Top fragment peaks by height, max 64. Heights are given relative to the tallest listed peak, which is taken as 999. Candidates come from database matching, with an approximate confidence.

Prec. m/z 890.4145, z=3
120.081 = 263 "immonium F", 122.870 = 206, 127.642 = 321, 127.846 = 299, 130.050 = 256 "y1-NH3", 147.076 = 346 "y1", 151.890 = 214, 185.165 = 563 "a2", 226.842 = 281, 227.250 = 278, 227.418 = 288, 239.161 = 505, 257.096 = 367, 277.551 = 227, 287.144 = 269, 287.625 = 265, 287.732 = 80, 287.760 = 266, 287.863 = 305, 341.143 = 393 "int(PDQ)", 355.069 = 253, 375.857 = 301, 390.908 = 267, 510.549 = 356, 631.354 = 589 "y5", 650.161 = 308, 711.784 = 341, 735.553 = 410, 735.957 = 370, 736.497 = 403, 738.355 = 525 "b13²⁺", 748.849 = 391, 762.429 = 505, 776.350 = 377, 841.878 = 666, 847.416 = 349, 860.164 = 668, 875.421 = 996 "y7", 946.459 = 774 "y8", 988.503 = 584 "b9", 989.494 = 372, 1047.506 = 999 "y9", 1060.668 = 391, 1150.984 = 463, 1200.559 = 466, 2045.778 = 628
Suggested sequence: LVNKESSETPDQFM(ox)TADETRNLQ
Conf.: 90%
Cleavages seen: 7 of 22 | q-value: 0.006 | Protein: CD44 antigen (CD44, P16070) | Organism: Homo sapiens | Precursor neutral mass: 2668.222 Da

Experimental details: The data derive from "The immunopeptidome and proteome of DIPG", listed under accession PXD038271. The sample is from Homo sapiens. Which protease was used? None; the peptides were measured undigested.